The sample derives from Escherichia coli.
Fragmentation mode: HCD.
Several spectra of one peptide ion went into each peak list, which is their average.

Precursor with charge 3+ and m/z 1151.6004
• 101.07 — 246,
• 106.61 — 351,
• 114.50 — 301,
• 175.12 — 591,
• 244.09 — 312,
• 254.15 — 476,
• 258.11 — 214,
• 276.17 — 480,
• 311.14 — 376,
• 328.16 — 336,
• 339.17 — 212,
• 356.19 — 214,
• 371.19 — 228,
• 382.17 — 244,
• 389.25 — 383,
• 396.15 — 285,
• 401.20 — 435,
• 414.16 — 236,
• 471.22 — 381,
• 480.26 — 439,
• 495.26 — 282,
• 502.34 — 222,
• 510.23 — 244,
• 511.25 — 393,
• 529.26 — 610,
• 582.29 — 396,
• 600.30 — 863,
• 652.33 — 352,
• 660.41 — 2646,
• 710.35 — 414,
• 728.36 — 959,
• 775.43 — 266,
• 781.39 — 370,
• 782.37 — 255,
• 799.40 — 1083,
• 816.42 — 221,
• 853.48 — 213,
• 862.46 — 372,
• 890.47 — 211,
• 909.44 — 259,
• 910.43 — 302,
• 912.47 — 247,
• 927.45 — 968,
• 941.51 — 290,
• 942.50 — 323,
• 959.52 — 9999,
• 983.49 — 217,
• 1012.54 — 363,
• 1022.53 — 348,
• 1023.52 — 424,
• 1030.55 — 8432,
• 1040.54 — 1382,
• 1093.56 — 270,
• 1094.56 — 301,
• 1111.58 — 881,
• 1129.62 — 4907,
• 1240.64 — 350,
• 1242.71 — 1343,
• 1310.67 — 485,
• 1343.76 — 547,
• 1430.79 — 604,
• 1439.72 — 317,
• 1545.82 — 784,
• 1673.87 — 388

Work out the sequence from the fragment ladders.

The precursor sits at m/z 1151.6004 with charge 3+, so the neutral mass is 3451.779 Da.

y ladder from the C-terminus, baseline water + proton = 19.018:
y1 175.12: +156.10 = R
y2 276.17: +101.05 = T
y3 389.25: +113.08 = L/I
y4 502.34: +113.09 = L/I
y6 660.41: +158.07 = maybe A + S, or G + T; order not shown
y7 775.43: +115.02 = D
y8 862.46: +87.03 = S
y9 959.52: +97.06 = P
y10 1030.55: +71.03 = A
y11 1129.62: +99.07 = V
y12 1242.71: +113.09 = L/I
y13 1343.76: +101.05 = T
y14 1430.79: +87.03 = S
y15 1545.82: +115.03 = D
y16 1673.87: +128.05 = Q
How far from the last y ion to MH+? 1778.92 = unidentified residues

b series, read from the N-terminus, beginning at a proton (1.007):
b 401.20: +400.19 = unidentified residues
b 529.26: +128.06 = Q
b 600.30: +71.04 = A
b 728.36: +128.06 = Q
b 799.40: +71.04 = A
b 927.45: +128.05 = Q
b 1040.54: +113.09 = L/I
b 1111.58: +71.04 = A
b 1310.67: +199.09 = maybe A + Q; order not shown
b 1439.72: +129.05 = E

Between the cleavages of b 1439.72 and y 1673.87, by the precursor mass: 340.20 = unidentified residues

The steps fix [400.19 Da]QAQAQLA[199.09 Da]E[340.20 Da]QDSTLVAPSD[158.07 Da]LLTR, where a mass stands for residues that they leave open. Each L may be isoleucine.

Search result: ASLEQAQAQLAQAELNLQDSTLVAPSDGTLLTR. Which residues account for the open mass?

ASLE accounts for the 400.19 gap (calc. 400.196).
QA accounts for the 199.09 gap (calc. 199.096).
LNL accounts for the 340.20 gap (calc. 340.211).
GT accounts for the 158.07 gap (calc. 158.069).
The whole peptide comes to 3451.779 Da, against 3451.779 measured.

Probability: 99%
Fragment ions: 175.12: y1+; 276.17: y2+; 389.25: y3+; 502.34: y4+; 660.41: y6+; 775.43: y7+; 862.46: y8+; 959.52: y9+; 480.26: y9++; 1030.55: y10+; 1129.62: y11+; 1242.71: y12+; 1343.76: y13+; 1430.79: y14+; 1545.82: y15+; 1673.87: y16+; 401.20: b4+; 529.26: b5+; 600.30: b6+; 728.36: b7+; 799.40: b8+; 927.45: b9+; 1040.54: b10+; 1111.58: b11+; 1310.67: b13+; 1439.72: b14+; 941.51: y9-H2O+; 942.50: y9-NH3+; 1012.54: y10-H2O+; 254.15: b3-H2O+; 511.25: b5-H2O+; 582.29: b6-H2O+; 710.35: b7-H2O+; 781.39: b8-H2O+; 782.37: b8-NH3+; 909.44: b9-H2O+; 910.43: b9-NH3+; 1022.53: b10-H2O+; 1023.52: b10-NH3+; 1093.56: b11-H2O+; 1094.56: b11-NH3+; 244.09: int. QD; 258.11: int. EQ; 328.16: int. QAQ; 356.19: int. NLQ; 371.19: int. LEQ; 471.22: int. NLQD; 101.07: imm Q